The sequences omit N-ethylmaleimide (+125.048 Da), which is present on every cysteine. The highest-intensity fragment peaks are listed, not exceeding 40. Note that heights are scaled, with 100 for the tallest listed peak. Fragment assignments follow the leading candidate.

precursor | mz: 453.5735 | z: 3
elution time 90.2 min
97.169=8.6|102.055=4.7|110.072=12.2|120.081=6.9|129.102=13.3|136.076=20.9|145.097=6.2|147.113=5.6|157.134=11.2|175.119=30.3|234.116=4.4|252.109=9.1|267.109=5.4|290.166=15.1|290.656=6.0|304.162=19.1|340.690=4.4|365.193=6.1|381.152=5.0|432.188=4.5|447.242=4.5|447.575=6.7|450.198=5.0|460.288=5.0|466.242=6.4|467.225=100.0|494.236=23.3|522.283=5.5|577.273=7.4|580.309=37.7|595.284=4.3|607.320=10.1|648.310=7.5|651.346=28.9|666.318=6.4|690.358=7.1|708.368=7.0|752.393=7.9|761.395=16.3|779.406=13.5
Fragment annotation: 467.225 is y3, 580.309 is y4, 175.119 is y1, 651.346 is y5, 494.236 is b4, 136.076 is imm(Y), 304.162 is y2, 761.395 is b7-18, 779.406 is b7, 110.072 is imm(H), 607.320 is b5, 252.109 is internal-NH, 752.393 is y6, 690.358 is b6-18, 708.368 is b6, 447.575 is parent-18^3, 466.242 is a4, 365.193 is b3, 290.656 is y4^2, 267.109 is internal-HE, 381.152 is internal-NHE, 450.198 is y3-17, 102.055 is imm(E), 234.116 is y3^2
Call: INHEITAIYER (confidence 99%)
PTMs: none | Formula: C60H95N17O19 | Bond coverage: 8 of 10 | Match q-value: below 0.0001

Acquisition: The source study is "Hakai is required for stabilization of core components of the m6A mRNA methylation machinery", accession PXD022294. The sample was obtained from Drosophila melanogaster. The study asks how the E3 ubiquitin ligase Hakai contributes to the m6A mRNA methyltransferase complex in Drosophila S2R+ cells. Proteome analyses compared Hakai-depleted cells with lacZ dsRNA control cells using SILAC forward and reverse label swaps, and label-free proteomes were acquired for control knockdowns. Sample details: strain: S2R+; material: cells; genotype: control knockdown (lacZ dsRNA). The proteins underwent trypsin digestion. The fragmentation method was HCD, and the measurements were made on Q Exactive Plus.